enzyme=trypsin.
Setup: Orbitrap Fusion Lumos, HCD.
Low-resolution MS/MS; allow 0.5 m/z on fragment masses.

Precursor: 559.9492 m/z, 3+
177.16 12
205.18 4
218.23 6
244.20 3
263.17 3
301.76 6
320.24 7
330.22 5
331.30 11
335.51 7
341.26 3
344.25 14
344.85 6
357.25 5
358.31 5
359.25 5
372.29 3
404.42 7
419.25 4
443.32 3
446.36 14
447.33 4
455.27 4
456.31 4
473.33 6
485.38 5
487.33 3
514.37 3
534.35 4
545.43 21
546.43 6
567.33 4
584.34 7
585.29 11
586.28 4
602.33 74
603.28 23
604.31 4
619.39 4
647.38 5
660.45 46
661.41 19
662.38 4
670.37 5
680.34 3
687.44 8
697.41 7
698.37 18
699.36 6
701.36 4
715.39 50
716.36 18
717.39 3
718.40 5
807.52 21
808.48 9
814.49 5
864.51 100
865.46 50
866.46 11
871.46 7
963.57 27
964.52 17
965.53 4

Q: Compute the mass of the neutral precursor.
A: In daltons, 1676.826, from (m/z − 1.00728) × 3.

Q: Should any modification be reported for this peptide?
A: Negative.

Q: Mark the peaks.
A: y2 +AK at 218.23, y3 +L at 331.30, y4 +D at 446.36, y5 +V at 545.43, y6 +D at 660.45, y7 +F at 807.52, y7^2 at 404.42, y8 +G at 864.51, y9 +V at 963.57, b3 +DDK at 359.25, b5 +NE at 602.33, b6 +I at 715.39, b7 +V at 814.49, b8 +G at 871.46, b10^2 +FD at 567.33, b3-H2O at 341.26, b4-H2O at 455.27, b5-H2O at 584.34, b5-NH3 at 585.29, b6-H2O at 697.41, b6-NH3 at 698.37, y4 13C at 447.33, y5 13C at 546.43, b5-NH3 13C at 586.28, b5 13C at 603.28, y6 13C at 661.41, b6-NH3 13C at 699.36, b6 13C at 716.36, y7 13C at 808.48, y8 13C at 865.46, y9 13C at 964.52

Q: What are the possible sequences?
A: DDKNEIVGFDVDLAK - almost certain

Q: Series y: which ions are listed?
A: y2, y3, y4, y5, y6, y7, y8 and y9.

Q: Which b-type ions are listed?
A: b3, b5, b6, b7, b8 and b10.